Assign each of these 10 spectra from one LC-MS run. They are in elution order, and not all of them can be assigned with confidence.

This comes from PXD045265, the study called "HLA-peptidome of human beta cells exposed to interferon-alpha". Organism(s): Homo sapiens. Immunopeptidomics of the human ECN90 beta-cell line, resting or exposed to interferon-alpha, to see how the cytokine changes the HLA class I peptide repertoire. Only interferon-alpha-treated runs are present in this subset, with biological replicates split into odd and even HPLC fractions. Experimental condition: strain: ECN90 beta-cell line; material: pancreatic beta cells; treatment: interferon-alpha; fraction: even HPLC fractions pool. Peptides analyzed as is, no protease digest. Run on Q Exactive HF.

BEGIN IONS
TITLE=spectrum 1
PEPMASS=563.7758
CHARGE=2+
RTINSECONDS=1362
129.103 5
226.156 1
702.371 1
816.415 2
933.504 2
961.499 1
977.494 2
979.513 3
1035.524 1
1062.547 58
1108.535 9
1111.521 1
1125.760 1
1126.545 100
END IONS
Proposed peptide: SRGRYVNQM[Oxidation]
Reliability: 0.60
Other possibilities: KPIESFNEY (0.10); none of these (0.30)
Different peptides fit this precursor.
Assigned peaks for the first candidate: 961.50: b8, 702.37: b6-NH3, 816.42: b7-NH3, 933.50: a8, 1126.55: prec

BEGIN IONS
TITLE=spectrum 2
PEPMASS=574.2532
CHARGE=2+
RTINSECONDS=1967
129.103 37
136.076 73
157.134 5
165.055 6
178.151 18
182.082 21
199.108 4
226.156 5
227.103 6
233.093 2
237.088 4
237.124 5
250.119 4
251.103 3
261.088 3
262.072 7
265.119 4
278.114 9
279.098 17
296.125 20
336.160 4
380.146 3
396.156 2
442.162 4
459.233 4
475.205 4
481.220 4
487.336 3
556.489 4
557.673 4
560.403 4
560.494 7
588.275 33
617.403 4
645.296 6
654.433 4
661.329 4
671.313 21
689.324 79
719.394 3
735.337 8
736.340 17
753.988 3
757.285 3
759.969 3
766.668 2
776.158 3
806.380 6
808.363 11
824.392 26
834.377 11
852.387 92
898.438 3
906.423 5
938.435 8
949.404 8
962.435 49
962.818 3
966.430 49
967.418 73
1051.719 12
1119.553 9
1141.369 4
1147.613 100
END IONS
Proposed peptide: SRQSETYNY
Reliability: 0.95
Backbone bonds with an ion: 5 of 8 | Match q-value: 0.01 | Protein: Phosphorylated adapter RNA export protein (PHAX, Q9H814) | Species: Homo sapiens
Assigned peaks: 182.08: y1, 296.13: y2, 459.23: b4, 588.28: b5, 689.32: b6, 852.39: b7, 966.43: b8, 278.11: y2-H2O, 279.10: y2-NH3, 442.16: y3-NH3, 671.31: b6-H2O, 336.16: b6-H2O 2+, 834.38: b7-H2O, 949.40: b8-NH3, 475.21: b8-NH3 2+, 661.33: a6, 824.39: a7, 938.44: a8, 237.12: int TY-CO, 265.12: int TY, 136.08: immonium Y

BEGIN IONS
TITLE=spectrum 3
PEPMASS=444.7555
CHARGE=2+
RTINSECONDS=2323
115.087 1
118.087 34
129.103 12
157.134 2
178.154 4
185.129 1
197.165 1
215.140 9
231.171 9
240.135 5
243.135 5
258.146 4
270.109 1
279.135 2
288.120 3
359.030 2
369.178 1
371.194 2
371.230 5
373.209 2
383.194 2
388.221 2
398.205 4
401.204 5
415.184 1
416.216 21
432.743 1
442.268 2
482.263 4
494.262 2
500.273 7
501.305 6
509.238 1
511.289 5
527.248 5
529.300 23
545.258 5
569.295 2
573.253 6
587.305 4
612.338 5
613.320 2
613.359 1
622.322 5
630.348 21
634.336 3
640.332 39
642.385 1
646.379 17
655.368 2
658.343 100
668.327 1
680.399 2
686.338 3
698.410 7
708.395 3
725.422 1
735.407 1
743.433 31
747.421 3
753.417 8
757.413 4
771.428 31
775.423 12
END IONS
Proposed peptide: LEKESAIV
Reliability: 0.95
Backbone bonds with an ion: 7 of 7 | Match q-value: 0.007 | Protein: Nitric oxide synthase-interacting protein (NOSIP, Q9Y314) | Species: Homo sapiens
Assigned peaks: 118.09: y1, 231.17: y2, 646.38: y6, 775.42: y7, 243.14: b2, 371.23: b3, 500.27: b4, 587.31: b5, 658.34: b6, 771.43: b7, 757.41: y7-H2O, 482.26: b4-H2O, 569.30: b5-H2O, 640.33: b6-H2O, 753.42: b7-H2O, 215.14: a2, 630.35: a6, 743.43: a7, 157.13: int AI-CO, 185.13: int AI, 240.14: int EK-H2O, 258.15: int EK, 270.11: int ESA-H2O, 288.12: int ESA, 401.20: int ESAI, 416.22: int KESA

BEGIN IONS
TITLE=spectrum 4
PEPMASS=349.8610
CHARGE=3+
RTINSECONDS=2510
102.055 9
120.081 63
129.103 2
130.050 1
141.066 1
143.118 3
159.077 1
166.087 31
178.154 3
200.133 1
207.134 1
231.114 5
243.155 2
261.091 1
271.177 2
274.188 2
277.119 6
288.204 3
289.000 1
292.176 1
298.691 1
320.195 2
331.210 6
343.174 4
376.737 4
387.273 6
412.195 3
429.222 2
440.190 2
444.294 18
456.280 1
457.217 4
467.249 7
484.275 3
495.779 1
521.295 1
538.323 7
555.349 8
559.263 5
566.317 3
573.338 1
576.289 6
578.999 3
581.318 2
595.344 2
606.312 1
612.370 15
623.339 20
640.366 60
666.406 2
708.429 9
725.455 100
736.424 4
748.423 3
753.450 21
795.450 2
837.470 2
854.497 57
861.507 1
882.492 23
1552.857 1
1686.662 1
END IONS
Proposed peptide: RRNGVGLEF
Reliability: 0.95
Backbone bonds with an ion: 5 of 8 | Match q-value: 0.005 | Protein: Neuroendocrine convertase 2 (PCSK2, P16519) | Species: Homo sapiens
Assigned peaks: 166.09: y1, 484.28: b4, 292.18: b5 2+, 640.37: b6, 753.45: b7, 882.49: b8, 277.12: y2-H2O, 467.25: b4-NH3, 566.32: b5-NH3, 623.34: b6-NH3, 736.42: b7-NH3, 456.28: a4, 612.37: a6, 725.46: a7, 854.50: a8, 102.06: immonium E, 120.08: immonium F

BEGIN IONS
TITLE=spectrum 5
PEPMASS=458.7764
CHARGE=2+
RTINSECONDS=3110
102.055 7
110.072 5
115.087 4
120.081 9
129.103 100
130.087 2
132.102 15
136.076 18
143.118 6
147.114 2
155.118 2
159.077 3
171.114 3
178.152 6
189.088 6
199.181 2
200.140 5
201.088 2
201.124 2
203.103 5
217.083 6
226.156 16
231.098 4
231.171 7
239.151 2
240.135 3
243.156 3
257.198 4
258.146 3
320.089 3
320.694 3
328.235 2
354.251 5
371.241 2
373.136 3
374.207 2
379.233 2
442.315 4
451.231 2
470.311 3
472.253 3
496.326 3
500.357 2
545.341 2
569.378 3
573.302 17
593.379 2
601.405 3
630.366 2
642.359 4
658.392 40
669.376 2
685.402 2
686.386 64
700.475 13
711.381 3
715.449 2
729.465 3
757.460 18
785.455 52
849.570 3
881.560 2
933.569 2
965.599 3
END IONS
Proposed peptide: SEVRTIVI
Reliability: 0.95
Backbone bonds with an ion: 6 of 7 | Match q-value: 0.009 | Protein: Eukaryotic translation initiation factor 2D (EIF2D, P41214) | Species: Homo sapiens
Assigned peaks: 132.10: y1, 231.17: y2, 601.41: y5, 700.48: y6, 217.08: b2, 472.25: b4, 573.30: b5, 686.39: b6, 785.46: b7, 189.09: a2, 658.39: a6, 757.46: a7, 371.24: int RTI, 470.31: int VRTI, 102.06: immonium E

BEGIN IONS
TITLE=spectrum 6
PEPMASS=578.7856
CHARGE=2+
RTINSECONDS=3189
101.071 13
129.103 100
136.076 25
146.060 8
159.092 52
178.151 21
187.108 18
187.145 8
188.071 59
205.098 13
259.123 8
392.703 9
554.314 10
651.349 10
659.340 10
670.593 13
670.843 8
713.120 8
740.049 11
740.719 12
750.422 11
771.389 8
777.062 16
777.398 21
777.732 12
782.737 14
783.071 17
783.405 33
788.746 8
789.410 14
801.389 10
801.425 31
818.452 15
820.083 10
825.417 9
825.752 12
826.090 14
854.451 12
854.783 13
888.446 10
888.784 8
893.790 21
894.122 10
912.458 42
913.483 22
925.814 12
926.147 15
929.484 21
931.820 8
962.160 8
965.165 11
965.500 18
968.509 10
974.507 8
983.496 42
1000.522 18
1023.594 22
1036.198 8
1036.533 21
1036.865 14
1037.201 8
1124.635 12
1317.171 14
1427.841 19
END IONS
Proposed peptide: no confident match

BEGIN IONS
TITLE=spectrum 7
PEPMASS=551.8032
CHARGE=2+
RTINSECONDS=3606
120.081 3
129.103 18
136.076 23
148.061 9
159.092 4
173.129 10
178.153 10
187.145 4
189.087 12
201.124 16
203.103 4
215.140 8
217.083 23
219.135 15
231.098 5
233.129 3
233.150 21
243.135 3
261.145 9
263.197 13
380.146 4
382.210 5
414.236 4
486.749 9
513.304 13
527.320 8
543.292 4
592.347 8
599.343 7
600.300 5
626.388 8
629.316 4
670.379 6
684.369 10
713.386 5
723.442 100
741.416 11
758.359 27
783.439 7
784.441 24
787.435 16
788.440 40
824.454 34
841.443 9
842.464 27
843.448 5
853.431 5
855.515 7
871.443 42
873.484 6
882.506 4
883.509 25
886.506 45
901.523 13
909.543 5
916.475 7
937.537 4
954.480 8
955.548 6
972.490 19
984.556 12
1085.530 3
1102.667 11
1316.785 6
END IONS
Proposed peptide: KEIDIAATLE
Reliability: 0.90
Backbone bonds with an ion: 5 of 9 | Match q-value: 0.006
Assigned peaks: 148.06: y1, 261.15: y2, 599.34: b5, 670.38: b6, 741.42: b7, 842.46: b8, 955.55: b9, 243.14: y2-H2O, 824.45: b8-H2O, 937.54: b9-H2O, 543.29: prec-NH3 2+

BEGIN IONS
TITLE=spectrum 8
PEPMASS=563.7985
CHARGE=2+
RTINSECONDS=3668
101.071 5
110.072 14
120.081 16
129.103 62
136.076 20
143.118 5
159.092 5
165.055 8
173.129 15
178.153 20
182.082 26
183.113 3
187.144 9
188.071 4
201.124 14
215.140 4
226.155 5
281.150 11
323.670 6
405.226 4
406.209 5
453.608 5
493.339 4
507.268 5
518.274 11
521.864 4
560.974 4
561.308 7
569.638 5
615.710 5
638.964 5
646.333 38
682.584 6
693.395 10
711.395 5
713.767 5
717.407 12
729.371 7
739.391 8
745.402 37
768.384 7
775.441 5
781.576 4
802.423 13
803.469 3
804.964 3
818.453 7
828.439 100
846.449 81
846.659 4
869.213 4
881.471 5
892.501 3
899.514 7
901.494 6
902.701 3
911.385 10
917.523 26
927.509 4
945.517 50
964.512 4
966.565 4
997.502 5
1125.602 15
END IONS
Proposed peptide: VRFDQVTVY
Reliability: 0.90
Backbone bonds with an ion: 5 of 8 | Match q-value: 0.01 | Protein: Cysteine/serine-rich nuclear protein 2 (CSRNP2, Q9H175) | Species: Homo sapiens
Assigned peaks: 182.08: y1, 281.15: y2, 518.27: b4, 646.33: b5, 323.67: b5 2+, 745.40: b6, 846.45: b7, 945.52: b8, 828.44: b7-H2O, 927.51: b8-H2O, 717.41: a6, 818.45: a7, 917.52: a8, 173.13: int VT-CO, 183.11: int VT-H2O, 201.12: int VT, 101.07: immonium Q, 120.08: immonium F, 136.08: immonium Y

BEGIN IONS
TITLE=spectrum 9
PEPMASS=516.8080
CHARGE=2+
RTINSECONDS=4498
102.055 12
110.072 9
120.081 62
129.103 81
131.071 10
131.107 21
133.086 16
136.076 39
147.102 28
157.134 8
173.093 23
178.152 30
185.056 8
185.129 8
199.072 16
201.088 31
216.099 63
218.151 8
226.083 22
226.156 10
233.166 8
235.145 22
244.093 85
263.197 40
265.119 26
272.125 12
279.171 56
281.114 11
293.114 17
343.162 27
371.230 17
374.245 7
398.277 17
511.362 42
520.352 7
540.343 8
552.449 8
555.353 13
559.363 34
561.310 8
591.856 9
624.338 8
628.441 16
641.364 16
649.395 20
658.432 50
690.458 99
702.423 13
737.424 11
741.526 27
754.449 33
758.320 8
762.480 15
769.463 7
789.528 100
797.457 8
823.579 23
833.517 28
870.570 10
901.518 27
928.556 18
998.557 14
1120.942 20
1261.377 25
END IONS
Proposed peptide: NEVGKLLFI
Reliability: 0.95
Backbone bonds with an ion: 5 of 8 | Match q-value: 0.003 | Protein: Nonsense-mediated mRNA decay factor SMG7 (SMG7, Q92540) | Species: Homo sapiens
Assigned peaks: 279.17: y2, 690.46: y6, 789.53: y7, 244.09: b2, 343.16: b3, 641.36: b6, 754.45: b7, 901.52: b8, 374.25: y3-H2O, 226.08: b2-H2O, 624.34: b6-NH3, 737.42: b7-NH3, 216.10: a2, 398.28: int VGKL, 102.06: immonium E, 120.08: immonium F
Likely interfering peptide: AEALEKLFL (2+), giving 201.09: b2, 272.13: b3, 520.35: y4, 649.40: y5, 762.48: y6, 833.52: y7

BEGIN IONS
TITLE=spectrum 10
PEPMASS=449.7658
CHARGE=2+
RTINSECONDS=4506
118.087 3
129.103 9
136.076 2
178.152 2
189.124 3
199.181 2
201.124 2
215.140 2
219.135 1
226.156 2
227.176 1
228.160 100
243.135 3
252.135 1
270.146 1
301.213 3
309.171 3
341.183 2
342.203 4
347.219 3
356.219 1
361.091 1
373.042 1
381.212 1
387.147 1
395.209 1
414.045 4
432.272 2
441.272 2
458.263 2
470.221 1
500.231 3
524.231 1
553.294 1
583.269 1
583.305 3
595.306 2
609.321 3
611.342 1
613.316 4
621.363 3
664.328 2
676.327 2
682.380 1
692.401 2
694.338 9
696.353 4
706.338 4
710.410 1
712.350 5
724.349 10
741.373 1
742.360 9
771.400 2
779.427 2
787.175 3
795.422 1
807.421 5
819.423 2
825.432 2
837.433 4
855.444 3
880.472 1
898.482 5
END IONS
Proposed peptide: LLDVPTAAV
Reliability: 0.80
Other possibilities: none of these (0.20)
Assigned peaks: 118.09: y1, 189.12: y2, 458.26: y5, 227.18: b2, 342.20: b3, 441.27: b4, 710.41: b7, 621.36: b6-H2O, 692.40: b7-H2O, 199.18: a2